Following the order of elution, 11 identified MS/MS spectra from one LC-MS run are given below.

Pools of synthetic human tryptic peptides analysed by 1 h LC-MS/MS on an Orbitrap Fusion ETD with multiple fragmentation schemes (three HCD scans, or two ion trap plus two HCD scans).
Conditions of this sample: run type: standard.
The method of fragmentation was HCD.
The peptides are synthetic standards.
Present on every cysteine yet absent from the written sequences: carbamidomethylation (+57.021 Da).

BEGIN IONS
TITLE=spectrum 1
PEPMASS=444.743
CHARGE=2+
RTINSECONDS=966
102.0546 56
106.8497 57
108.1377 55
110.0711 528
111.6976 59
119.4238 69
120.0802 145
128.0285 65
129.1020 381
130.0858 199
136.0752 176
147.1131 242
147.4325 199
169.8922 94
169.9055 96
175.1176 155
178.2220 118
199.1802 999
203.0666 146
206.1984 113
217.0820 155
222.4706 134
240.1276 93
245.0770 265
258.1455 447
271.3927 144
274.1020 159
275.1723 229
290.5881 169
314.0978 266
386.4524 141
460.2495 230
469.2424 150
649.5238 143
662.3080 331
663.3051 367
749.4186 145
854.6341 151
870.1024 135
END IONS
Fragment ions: 147.1131 [y1], 275.1723 [y2], 460.2495 [y4], 662.3080 [y6], 129.1020 [y1-H2O], 130.0858 [y1-NH3], 258.1455 [y2-NH3], 199.1802 [a2], 274.1020 [internal SDA]
Suggested sequence: LISDANQK
ID confidence: 98%
Monoisotopic mass: 887.4712 Da

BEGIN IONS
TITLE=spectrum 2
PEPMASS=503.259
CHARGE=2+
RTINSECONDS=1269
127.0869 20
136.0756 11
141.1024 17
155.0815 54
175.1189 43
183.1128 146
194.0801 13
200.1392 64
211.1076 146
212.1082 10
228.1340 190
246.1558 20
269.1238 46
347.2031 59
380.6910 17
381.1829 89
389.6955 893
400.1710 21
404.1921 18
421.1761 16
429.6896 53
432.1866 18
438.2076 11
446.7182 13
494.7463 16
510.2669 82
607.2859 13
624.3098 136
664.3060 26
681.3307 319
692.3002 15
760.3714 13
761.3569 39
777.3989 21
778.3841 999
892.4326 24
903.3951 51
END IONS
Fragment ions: 175.1189 [y1], 246.1558 [y2], 347.2031 [y3], 510.2669 [y4], 624.3098 [y5], 681.3307 [y6], 778.3841 [y7], 389.6955 [y7^2], 892.4326 [y8], 446.7182 [y8^2], 228.1340 [b2], 607.2859 [y5-NH3], 664.3060 [y6-NH3], 761.3569 [y7-NH3], 380.6910 [y7-H2O^2], 381.1829 [y7-NH3^2], 438.2076 [y8-NH3^2], 211.1076 [b2-NH3], 200.1392 [a2], 494.7463 [parent-NH3^2], 127.0869 [internal PG-CO], 155.0815 [internal PG], 269.1238 [internal NPG], 432.1866 [internal PGNY], 136.0756 [imm. Y]
Suggested sequence: LNPGNYTAR
ID confidence: 99%
Monoisotopic mass: 1004.5039 Da

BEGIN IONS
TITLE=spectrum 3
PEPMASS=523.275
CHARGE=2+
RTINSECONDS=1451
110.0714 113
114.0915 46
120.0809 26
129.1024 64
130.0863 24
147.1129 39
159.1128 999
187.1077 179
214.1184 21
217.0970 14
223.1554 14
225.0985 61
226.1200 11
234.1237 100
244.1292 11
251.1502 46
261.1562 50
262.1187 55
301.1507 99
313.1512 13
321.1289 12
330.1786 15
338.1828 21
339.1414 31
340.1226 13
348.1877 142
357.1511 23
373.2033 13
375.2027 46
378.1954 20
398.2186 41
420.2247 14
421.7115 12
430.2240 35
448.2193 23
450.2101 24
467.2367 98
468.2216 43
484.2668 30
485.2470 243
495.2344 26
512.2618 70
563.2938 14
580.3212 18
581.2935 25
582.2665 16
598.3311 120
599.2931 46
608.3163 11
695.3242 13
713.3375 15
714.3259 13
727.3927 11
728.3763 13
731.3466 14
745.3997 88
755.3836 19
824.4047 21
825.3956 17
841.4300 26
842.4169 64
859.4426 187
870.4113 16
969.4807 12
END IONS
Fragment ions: 147.1129 [y1], 261.1562 [y2], 348.1877 [y3], 485.2470 [y4], 598.3311 [y5], 745.3997 [y6], 373.2033 [y6^2], 859.4426 [y7], 430.2240 [y7^2], 187.1077 [b2], 301.1507 [b3], 448.2193 [b4], 129.1024 [y1-H2O], 130.0863 [y1-NH3], 244.1292 [y2-NH3], 330.1786 [y3-H2O], 467.2367 [y4-H2O], 468.2216 [y4-NH3], 234.1237 [y4-H2O^2], 580.3212 [y5-H2O], 727.3927 [y6-H2O], 728.3763 [y6-NH3], 841.4300 [y7-H2O], 842.4169 [y7-NH3], 421.7115 [y7-NH3^2], 159.1128 [a2], 420.2247 [a4], 214.1184 [internal VN], 223.1554 [internal LH-CO], 225.0985 [internal HS], 251.1502 [internal LH], 262.1187 [internal NF], 321.1289 [internal HSN-H2O], 338.1828 [internal LHS], 339.1414 [internal HSN], 375.2027 [internal NFL], 398.2186 [internal FLH], 512.2618 [internal NFLH], 110.0714 [imm. H], 120.0809 [imm. F]
Suggested sequence: SVNFLHSNK
ID confidence: 99%
Monoisotopic mass: 1044.5352 Da

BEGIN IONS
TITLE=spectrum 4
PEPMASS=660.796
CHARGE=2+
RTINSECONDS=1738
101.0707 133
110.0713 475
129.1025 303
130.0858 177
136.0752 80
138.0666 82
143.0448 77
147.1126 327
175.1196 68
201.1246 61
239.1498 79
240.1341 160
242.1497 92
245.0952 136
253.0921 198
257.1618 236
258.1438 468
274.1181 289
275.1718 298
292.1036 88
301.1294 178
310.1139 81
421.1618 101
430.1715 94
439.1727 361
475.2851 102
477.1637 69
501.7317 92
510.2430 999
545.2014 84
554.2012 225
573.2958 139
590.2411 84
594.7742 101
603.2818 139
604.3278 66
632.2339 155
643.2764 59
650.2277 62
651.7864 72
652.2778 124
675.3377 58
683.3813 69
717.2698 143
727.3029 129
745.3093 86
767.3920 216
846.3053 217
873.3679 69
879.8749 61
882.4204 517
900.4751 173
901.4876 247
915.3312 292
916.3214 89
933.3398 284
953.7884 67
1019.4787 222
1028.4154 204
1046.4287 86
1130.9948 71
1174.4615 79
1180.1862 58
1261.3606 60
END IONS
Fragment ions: 147.1126 [y1], 275.1718 [y2], 475.2851 [y4], 604.3278 [y5], 767.3920 [y6], 882.4204 [y7], 1019.4787 [y8], 510.2430 [y8^2], 603.2818 [y9^2], 439.1727 [b3], 554.2012 [b4], 717.2698 [b5], 846.3053 [b6], 933.3398 [b7], 1046.4287 [b8], 129.1025 [y1-H2O], 130.0858 [y1-NH3], 257.1618 [y2-H2O], 258.1438 [y2-NH3], 501.7317 [y8-NH3^2], 594.7742 [y9-NH3^2], 421.1618 [b3-H2O], 915.3312 [b7-H2O], 1028.4154 [b8-H2O], 274.1181 [a2], 651.7864 [parent-H2O^2], 652.2778 [parent-NH3^2], 201.1246 [internal SI], 242.1497 [internal IQ], 253.0921 [internal HD], 545.2014 [internal HDYE], 101.0707 [imm. Q], 110.0713 [imm. H], 136.0752 [imm. Y]
Suggested sequence: DWHDYESIQK
ID confidence: 99%
Monoisotopic mass: 1319.5782 Da

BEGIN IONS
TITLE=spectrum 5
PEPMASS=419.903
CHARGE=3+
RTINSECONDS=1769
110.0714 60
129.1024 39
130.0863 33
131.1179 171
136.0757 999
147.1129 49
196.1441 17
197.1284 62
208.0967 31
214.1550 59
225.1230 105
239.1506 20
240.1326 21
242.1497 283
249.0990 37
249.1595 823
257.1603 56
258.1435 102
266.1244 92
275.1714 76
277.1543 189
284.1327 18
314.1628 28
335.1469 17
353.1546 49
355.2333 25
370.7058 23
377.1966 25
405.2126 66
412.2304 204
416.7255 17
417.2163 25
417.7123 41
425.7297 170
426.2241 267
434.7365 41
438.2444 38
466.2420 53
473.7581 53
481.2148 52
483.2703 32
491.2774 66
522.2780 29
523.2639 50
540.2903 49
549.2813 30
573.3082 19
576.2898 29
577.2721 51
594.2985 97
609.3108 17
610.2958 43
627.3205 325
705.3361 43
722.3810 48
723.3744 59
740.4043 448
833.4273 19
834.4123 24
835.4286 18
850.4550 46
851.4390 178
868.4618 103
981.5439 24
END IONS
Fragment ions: 147.1129 [y1], 275.1714 [y2], 412.2304 [y3], 540.2903 [y4], 627.3205 [y5], 314.1628 [y5^2], 740.4043 [y6], 370.7058 [y6^2], 868.4618 [y7], 434.7365 [y7^2], 981.5439 [y8], 491.2774 [y8^2], 277.1543 [b2], 129.1024 [y1-H2O], 130.0863 [y1-NH3], 257.1603 [y2-H2O], 258.1435 [y2-NH3], 522.2780 [y4-H2O], 523.2639 [y4-NH3], 609.3108 [y5-H2O], 610.2958 [y5-NH3], 723.3744 [y6-NH3], 850.4550 [y7-H2O], 851.4390 [y7-NH3], 425.7297 [y7-H2O^2], 426.2241 [y7-NH3^2], 249.1595 [a2], 214.1550 [internal LQ-CO], 242.1497 [internal LQ], 266.1244 [internal QH], 335.1469 [internal SQH-H2O], 353.1546 [internal SQH], 355.2333 [internal LQL], 405.2126 [internal YLQ], 466.2420 [internal LSQH], 481.2148 [internal SQHQ], 110.0714 [imm. H], 136.0757 [imm. Y]
Suggested sequence: LYLQLSQHQK
ID confidence: 99%
Monoisotopic mass: 1256.6877 Da

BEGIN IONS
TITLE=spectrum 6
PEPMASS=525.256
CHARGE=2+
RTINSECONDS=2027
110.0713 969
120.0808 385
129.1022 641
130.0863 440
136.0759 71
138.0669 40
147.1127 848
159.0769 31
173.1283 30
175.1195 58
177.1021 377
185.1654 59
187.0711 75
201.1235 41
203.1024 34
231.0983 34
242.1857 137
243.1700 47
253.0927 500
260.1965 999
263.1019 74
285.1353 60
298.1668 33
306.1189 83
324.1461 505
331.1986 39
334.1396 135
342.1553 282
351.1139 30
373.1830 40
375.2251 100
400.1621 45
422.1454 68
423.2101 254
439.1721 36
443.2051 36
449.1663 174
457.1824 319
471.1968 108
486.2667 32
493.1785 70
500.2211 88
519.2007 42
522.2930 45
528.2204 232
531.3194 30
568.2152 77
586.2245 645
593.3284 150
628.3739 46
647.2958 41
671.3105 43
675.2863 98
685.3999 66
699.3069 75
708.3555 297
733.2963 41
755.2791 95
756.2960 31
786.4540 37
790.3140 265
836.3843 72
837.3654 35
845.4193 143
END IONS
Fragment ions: 147.1127 [y1], 260.1965 [y2], 375.2251 [y3], 522.2930 [y4], 593.3284 [y5], 708.3555 [y6], 845.4193 [y7], 423.2101 [y7^2], 342.1553 [b3], 457.1824 [b4], 528.2204 [b5], 675.2863 [b6], 790.3140 [b7], 129.1022 [y1-H2O], 130.0863 [y1-NH3], 242.1857 [y2-H2O], 243.1700 [y2-NH3], 324.1461 [b3-H2O], 439.1721 [b4-H2O], 177.1021 [a2], 500.2211 [a5], 647.2958 [a6], 159.0769 [internal DA-CO], 187.0711 [internal DA], 253.0927 [internal HD], 263.1019 [internal FD], 285.1353 [internal FH], 334.1396 [internal DAF], 400.1621 [internal FHD], 449.1663 [internal DAFD], 471.1968 [internal FHDA], 110.0713 [imm. H], 120.0808 [imm. F]
Suggested sequence: GFHDAFDLK
ID confidence: 99%
Monoisotopic mass: 1048.4978 Da

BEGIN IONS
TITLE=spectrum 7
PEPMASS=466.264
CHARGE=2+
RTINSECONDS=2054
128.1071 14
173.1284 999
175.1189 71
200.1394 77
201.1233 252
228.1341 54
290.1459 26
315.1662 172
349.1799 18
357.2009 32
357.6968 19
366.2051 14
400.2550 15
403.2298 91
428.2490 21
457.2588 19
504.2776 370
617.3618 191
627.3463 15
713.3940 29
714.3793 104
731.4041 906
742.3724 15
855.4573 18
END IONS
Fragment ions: 175.1189 [y1], 290.1459 [y2], 403.2298 [y3], 504.2776 [y4], 617.3618 [y5], 731.4041 [y6], 366.2051 [y6^2], 201.1233 [b2], 315.1662 [b3], 428.2490 [b4], 713.3940 [y6-H2O], 714.3793 [y6-NH3], 357.2009 [y6-H2O^2], 357.6968 [y6-NH3^2], 173.1284 [a2], 400.2550 [a4], 457.2588 [parent-H2O^2], 200.1394 [internal IN-CO], 228.1341 [internal IN]
Suggested sequence: SINLTLDR
ID confidence: 99%
Monoisotopic mass: 930.5134 Da

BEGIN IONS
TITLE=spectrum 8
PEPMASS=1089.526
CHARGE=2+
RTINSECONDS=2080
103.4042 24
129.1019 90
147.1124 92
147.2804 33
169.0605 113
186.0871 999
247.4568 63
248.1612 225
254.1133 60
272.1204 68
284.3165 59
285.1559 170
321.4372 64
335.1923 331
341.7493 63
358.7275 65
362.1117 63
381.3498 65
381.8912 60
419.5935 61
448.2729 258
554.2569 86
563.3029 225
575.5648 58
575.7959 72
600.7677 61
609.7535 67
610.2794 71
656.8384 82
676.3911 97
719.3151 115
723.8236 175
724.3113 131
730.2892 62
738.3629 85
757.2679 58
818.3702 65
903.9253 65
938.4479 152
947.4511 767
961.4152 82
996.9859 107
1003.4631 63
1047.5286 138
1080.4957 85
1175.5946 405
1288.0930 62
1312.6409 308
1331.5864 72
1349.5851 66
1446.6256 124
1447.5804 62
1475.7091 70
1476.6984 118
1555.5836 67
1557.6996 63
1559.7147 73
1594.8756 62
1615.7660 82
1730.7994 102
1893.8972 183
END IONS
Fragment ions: 147.1124 [y1], 248.1612 [y2], 335.1923 [y3], 448.2729 [y4], 563.3029 [y5], 676.3911 [y6], 1047.5286 [y9], 1175.5946 [y11], 1312.6409 [y12], 656.8384 [y12^2], 1475.7091 [y13], 738.3629 [y13^2], 1893.8972 [y17], 947.4511 [y17^2], 996.9859 [y18^2], 186.0871 [b2], 285.1559 [b3], 1003.4631 [b9], 1615.7660 [b15], 1730.7994 [b16], 129.1019 [y1-H2O], 938.4479 [y17-H2O^2], 169.0605 [b2-NH3], 719.3151 [internal PSSFYH]
Suggested sequence: GQVPSSFYHGANQELDLSTK
ID confidence: 99%
Monoisotopic mass: 2177.0389 Da

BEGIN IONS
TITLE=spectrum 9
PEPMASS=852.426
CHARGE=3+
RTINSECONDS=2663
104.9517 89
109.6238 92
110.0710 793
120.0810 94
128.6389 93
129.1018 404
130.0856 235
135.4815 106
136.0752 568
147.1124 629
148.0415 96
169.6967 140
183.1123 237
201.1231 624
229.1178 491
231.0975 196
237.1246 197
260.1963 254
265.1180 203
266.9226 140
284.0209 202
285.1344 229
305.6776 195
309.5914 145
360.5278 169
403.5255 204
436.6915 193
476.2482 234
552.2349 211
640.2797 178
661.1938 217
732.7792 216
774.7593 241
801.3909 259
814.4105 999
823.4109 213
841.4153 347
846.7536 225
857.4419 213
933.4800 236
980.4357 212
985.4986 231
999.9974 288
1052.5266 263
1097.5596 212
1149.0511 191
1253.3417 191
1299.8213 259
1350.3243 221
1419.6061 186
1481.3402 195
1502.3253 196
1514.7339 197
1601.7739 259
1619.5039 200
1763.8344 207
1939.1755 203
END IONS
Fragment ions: 147.1124 [y1], 260.1963 [y2], 814.4105 [y6], 476.2482 [y7^2], 1052.5266 [y8], 1601.7739 [y13], 801.3909 [y13^2], 999.9974 [y16^2], 229.1178 [b2], 841.4153 [b7], 129.1018 [y1-H2O], 130.0856 [y1-NH3], 823.4109 [b7-H2O], 201.1231 [a2], 846.7536 [parent-NH3^3], 231.0975 [internal ET], 237.1246 [internal TY-CO], 265.1180 [internal TY], 285.1344 [internal HF], 110.0710 [imm. H], 120.0810 [imm. F], 136.0752 [imm. Y]
Suggested sequence: EVVTQHFLGVTYETHPMYYLK
ID confidence: 90%
Monoisotopic mass: 2554.2566 Da

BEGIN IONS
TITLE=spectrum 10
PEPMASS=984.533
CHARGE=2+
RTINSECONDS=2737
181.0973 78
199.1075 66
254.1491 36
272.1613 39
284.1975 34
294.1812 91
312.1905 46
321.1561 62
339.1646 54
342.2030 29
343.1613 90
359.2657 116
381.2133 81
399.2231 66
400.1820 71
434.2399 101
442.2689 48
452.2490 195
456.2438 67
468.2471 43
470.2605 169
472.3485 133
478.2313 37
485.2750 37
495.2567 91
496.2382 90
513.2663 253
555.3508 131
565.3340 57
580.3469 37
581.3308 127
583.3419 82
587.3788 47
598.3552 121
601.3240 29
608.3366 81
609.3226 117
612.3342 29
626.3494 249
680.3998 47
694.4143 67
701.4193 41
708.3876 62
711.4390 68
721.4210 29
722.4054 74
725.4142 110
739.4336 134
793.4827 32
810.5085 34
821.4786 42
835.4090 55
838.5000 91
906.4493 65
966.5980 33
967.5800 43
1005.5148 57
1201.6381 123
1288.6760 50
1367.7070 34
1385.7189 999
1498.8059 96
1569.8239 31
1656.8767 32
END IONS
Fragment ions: 835.4090 [y8], 906.4493 [y9], 1005.5148 [y10], 1201.6381 [y12], 601.3240 [y12^2], 1288.6760 [y13], 1385.7189 [y14], 1498.8059 [y15], 1569.8239 [y16], 1656.8767 [y17], 199.1075 [b2], 312.1905 [b3], 399.2231 [b4], 470.2605 [b5], 583.3419 [b6], 680.3998 [b7], 1367.7070 [y14-H2O], 181.0973 [b2-H2O], 294.1812 [b3-H2O], 381.2133 [b4-H2O], 452.2490 [b5-H2O], 565.3340 [b6-H2O], 284.1975 [a3], 442.2689 [a5], 555.3508 [a6], 254.1491 [internal LSA-H2O], 272.1613 [internal LSA]
Suggested sequence: PTLSALPSPVVASGGNMTLR
ID confidence: 99%
Monoisotopic mass: 1967.0510 Da

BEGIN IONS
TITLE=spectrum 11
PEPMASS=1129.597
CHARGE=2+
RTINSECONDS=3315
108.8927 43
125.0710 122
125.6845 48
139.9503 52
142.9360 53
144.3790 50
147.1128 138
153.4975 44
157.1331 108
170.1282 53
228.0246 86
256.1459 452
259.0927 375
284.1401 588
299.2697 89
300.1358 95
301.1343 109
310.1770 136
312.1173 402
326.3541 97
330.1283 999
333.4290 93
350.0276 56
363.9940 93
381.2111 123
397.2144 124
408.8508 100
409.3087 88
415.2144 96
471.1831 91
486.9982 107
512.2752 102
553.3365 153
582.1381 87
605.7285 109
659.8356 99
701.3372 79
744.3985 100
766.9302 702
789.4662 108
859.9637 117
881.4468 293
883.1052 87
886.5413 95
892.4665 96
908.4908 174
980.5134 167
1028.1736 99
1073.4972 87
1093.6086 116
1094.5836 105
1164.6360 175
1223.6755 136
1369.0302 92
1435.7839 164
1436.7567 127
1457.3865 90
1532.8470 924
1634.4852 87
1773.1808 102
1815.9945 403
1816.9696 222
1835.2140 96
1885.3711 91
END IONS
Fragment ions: 147.1128 [y1], 310.1770 [y2], 381.2111 [y3], 744.3985 [y6], 881.4468 [y7], 980.5134 [y8], 1093.6086 [y9], 1164.6360 [y10], 1435.7839 [y13], 1532.8470 [y14], 766.9302 [y14^2], 859.9637 [y15^2], 1815.9945 [y16], 908.4908 [y16^2], 259.0927 [b2], 330.1283 [b3], 312.1173 [b3-H2O], 256.1459 [internal PW-CO], 284.1401 [internal PW], 553.3365 [internal PGTLAI]
Suggested sequence: EEAIPWPGTLAIVHSYIAYK
ID confidence: 99%
Monoisotopic mass: 2257.1783 Da